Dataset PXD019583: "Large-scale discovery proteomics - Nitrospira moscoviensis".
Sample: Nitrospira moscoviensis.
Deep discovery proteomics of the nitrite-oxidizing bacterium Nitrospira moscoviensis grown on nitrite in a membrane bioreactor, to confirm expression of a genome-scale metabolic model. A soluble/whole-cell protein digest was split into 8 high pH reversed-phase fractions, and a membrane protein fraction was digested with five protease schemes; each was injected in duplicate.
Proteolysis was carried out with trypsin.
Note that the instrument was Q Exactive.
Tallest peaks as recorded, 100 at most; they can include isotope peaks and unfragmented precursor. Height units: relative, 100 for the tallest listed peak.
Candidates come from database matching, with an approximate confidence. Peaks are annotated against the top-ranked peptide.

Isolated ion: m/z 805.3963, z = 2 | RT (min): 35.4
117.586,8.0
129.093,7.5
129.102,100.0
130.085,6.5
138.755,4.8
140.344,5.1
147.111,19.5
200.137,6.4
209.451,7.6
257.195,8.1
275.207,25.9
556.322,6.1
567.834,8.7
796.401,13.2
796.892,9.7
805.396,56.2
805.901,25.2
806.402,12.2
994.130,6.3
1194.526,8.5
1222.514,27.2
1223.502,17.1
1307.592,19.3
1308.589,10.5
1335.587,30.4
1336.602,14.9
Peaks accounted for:
mz,ion
129.102,y_1-18
130.085,y_1-17
147.111,y_1
257.195,y_2-18
275.207,y_2
567.834,y_10^2
796.401,parent-18^2
796.892,parent-17^2
805.396,parent^2
805.901,parent^2+i
806.402,parent^2+2i
1222.514,b_11
1307.592,a_12
1308.589,a_12+i
1335.587,b_12
1336.602,b_12+i
Best hit: EAC(+57.02)DFRDSVAAIKK, 0.90
Modified residues: carbamidomethylation on C3 | Chemical formula: C68H112N20O23S | Precursor mass error: -9.3 ppm | Explained intensity: 83% | Cleavages seen: 4 of 13 | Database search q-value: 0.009 | Taxon: Nitrospira moscoviensis | Neutral mass: 1608.778 Da